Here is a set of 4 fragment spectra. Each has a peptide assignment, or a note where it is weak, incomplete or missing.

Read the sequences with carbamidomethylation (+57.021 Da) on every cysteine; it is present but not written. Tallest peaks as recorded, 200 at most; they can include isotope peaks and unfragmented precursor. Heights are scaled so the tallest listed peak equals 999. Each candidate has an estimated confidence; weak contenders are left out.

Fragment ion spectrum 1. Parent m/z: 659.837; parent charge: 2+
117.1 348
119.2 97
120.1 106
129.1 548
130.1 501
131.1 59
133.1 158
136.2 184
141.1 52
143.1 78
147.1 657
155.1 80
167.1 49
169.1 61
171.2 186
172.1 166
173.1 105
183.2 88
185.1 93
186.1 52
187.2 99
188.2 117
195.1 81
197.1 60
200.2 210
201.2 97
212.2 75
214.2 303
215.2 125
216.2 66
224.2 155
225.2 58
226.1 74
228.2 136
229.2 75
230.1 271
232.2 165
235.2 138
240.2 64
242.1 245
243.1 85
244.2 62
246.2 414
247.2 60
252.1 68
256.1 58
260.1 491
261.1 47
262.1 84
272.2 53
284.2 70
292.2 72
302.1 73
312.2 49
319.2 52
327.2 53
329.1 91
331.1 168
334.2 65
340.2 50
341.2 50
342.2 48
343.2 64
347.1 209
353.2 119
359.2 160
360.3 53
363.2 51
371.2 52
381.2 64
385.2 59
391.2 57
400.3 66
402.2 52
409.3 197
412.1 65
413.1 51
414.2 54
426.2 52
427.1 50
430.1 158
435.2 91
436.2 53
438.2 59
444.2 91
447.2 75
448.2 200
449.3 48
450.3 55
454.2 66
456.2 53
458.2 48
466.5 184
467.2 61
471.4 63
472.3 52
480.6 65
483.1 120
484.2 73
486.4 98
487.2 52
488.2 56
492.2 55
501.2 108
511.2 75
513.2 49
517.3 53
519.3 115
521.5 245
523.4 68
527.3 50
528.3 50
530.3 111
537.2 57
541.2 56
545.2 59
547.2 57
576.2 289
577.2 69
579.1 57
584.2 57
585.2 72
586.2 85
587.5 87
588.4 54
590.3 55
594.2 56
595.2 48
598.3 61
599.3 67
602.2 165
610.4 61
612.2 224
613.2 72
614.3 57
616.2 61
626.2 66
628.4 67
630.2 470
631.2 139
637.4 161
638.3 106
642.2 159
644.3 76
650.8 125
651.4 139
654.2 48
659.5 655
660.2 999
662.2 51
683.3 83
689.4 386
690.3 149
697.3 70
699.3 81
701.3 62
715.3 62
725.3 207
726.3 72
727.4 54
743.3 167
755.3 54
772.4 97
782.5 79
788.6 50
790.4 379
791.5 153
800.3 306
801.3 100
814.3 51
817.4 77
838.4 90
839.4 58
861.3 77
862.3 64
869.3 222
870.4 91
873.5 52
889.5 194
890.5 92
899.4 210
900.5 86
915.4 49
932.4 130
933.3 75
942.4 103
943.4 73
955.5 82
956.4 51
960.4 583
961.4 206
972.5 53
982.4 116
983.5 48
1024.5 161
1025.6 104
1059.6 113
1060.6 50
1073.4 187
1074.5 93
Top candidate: FESS[Phospho]VLKTTVK
Estimated probability: 0.65
Other candidates: FES[Phospho]SVLKTTVK, 0.35
The doubt is over which residue is modified.
Peaks accounted for (best match):
mz,ion
129.1,y1-H2O
147.1,y1
246.2,y2
347.1,y3
448.2,y4
449.3,y4 iso1
513.2,b4-H2O
576.2,y5
577.2,y5 iso1
630.2,b5
631.2,b5 iso1
689.4,y6
690.3,y6 iso1
743.3,b6
788.6,y7
955.5,y8
956.4,y8 iso1
972.5,b8
1073.4,b9

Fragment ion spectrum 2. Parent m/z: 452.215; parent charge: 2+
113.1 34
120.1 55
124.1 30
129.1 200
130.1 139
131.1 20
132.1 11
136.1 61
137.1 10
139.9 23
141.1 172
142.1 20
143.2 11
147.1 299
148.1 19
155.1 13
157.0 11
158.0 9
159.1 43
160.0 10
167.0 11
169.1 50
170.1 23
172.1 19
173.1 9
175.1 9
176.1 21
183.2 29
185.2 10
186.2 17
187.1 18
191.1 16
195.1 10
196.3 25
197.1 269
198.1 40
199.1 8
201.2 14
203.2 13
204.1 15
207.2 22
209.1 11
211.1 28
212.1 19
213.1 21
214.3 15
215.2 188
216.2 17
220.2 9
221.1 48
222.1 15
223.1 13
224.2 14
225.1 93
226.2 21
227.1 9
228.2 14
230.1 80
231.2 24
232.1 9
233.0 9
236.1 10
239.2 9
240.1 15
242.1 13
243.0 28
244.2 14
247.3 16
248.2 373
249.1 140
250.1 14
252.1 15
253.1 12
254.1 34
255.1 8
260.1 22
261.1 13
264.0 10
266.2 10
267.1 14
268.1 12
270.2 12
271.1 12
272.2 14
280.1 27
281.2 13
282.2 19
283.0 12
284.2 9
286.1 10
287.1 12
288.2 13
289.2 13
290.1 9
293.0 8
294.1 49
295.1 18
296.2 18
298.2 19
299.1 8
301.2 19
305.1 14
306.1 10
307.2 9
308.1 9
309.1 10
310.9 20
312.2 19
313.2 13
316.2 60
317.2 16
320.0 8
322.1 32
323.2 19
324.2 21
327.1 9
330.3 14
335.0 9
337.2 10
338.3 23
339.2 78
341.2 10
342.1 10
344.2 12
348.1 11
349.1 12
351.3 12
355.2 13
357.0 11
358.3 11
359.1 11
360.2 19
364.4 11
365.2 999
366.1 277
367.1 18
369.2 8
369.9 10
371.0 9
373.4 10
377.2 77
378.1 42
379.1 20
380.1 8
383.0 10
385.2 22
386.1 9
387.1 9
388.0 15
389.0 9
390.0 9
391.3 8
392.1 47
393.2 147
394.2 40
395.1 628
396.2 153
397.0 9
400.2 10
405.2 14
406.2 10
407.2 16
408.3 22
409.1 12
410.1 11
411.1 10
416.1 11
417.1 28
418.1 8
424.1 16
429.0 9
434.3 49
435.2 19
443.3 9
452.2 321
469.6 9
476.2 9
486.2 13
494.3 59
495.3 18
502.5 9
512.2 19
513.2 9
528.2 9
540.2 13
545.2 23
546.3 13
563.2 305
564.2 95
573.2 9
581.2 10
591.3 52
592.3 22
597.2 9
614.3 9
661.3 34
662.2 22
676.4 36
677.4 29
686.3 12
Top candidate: ELS[Phospho]VFTK
Estimated probability: 0.99
Other candidates: nothing close
Modifications: phosphorylation on S3
Molecular formula: C38H63N8O15P
Residues whose order the peaks leave open: E1-L2
Peaks accounted for:
mz,ion
120.1,Imm-F
129.1,y1-H2O
147.1,y1
215.2,a2
225.1,b2-H2O
230.1,y2-H2O
243.0,b2
248.2,y2
392.1,b3-H2O
395.1,y3
396.2,y3 iso1
494.3,y4
495.3,y4 iso1
563.2,y5-H3PO4
564.2,y5-H3PO4 iso1
661.3,y5
676.4,y6-H3PO4

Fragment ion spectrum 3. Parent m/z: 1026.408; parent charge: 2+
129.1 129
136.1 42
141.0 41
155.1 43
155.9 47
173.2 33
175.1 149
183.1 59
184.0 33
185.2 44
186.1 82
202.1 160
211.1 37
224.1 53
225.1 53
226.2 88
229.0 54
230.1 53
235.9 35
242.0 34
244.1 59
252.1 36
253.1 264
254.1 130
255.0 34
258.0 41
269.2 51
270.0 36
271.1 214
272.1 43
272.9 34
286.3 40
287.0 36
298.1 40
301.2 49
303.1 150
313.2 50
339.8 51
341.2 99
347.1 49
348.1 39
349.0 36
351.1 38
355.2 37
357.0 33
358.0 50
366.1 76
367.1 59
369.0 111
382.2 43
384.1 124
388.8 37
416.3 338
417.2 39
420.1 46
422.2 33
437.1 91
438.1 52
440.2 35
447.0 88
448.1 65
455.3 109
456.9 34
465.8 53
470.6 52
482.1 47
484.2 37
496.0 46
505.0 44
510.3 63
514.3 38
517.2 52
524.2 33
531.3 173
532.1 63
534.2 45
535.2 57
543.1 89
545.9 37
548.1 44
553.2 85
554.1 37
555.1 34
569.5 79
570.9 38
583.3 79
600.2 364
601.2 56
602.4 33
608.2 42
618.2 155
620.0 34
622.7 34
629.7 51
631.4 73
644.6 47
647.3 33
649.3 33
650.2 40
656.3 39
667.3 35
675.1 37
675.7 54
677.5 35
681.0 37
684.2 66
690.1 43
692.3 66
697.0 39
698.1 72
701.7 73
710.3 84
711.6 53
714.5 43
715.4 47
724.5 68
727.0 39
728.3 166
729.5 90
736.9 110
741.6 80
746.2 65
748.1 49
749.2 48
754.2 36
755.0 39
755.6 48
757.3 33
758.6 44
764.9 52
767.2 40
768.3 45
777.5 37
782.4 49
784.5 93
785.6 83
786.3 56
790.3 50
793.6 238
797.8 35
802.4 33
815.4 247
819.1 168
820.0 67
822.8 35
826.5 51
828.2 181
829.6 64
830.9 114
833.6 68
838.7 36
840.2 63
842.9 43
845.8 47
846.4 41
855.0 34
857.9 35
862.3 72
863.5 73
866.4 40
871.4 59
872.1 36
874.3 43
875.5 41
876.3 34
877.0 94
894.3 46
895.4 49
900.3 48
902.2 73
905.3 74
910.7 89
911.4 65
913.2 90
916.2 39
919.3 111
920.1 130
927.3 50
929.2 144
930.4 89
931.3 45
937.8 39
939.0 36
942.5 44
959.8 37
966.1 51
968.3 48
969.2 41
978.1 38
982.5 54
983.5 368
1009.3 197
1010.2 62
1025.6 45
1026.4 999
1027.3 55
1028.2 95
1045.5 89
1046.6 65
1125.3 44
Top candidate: NSS[Phospho]IANNQDDS[Phospho]KSDIQR
Estimated probability: 0.70
Other candidates: NSS[Phospho]IANNQDDSKS[Phospho]DIQR, 0.25
The doubt is over which residue is modified.
Peaks accounted for (best match):
mz,ion
175.1,y1
202.1,b2
271.1,b3-H3PO4
303.1,y2
351.1,b3-H2O
369.0,b3
384.1,b4-H3PO4
416.3,y3
417.2,y3 iso1
482.1,b4
531.3,y4
532.1,y4 iso1
553.2,b5
554.1,b5 iso1
618.2,y5
650.2,b6-NH3
815.4,y7-H3PO4
1045.5,y9-H3PO4
1046.6,y9-H3PO4 iso1

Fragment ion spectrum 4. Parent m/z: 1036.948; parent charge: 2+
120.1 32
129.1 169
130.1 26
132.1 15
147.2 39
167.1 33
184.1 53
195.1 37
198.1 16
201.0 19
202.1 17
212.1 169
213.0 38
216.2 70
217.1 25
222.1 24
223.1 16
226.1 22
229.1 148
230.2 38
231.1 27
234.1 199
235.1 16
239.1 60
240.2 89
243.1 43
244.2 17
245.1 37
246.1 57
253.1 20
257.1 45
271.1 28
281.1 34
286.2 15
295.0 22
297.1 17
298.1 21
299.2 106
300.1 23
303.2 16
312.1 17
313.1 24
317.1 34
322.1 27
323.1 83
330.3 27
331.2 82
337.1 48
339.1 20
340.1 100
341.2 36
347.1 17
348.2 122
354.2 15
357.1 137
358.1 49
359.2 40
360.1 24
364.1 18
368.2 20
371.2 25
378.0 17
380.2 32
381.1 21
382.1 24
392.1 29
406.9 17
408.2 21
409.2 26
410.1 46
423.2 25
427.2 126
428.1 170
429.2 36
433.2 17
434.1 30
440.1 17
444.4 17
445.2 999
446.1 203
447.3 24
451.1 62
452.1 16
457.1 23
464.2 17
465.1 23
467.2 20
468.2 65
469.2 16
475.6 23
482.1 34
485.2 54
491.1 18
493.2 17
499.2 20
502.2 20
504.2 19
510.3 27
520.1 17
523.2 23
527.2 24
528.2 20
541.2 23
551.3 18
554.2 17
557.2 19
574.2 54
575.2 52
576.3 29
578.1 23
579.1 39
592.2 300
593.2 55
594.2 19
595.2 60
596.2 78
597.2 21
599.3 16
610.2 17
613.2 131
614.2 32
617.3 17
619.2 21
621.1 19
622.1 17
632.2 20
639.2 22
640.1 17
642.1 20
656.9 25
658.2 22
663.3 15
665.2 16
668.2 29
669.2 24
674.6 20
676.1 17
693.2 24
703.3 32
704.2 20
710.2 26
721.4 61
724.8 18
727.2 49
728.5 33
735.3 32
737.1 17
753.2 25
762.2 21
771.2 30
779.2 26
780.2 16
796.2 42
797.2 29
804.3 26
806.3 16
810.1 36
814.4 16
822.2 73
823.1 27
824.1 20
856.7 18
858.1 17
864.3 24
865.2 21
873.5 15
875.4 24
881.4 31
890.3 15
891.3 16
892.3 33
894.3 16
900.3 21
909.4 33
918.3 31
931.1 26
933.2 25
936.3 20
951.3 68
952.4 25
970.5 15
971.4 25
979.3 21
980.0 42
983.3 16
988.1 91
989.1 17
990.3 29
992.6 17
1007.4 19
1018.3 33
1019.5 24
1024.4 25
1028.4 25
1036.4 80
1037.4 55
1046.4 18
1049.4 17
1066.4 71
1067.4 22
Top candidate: NNQKQNS[Phospho]IDETEFPNSK
Estimated probability: 0.99
Other candidates: nothing close
Modifications: phosphorylation on S7
Molecular formula: C82H130N25O36P
Residues whose order the peaks leave open: S7-I8, D9-T11
Peaks accounted for:
mz,ion
120.1,Imm-F
129.1,y1-H2O
147.2,y1
212.1,b2-NH3
229.1,b2
234.1,y2
331.2,y3-NH3
339.1,b3-H2O
340.1,b3-NH3
348.2,y3
357.1,b3
427.2,y4-H2O
428.1,y4-NH3
429.2,y4-NH3 iso1
445.2,y4
446.1,y4 iso1
468.2,b4-NH3
469.2,b4-NH3 iso1
485.2,b4
574.2,y5-H2O
592.2,y5
593.2,y5 iso1
596.2,b5-NH3
597.2,b5-NH3 iso1
613.2,b5
614.2,b5 iso1
703.3,y6-H2O
721.4,y6
727.2,b6
796.2,b7-H3PO4
804.3,y7-H2O
909.4,b8-H3PO4
988.1,parent-H3PO4 2+
990.3,b8-NH3
1024.4,b9-H3PO4
1066.4,y9
1067.4,y9 iso1

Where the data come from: The sample comes from Plasmodium berghei anka. Expect fragment mass errors of up to 0.5 m/z.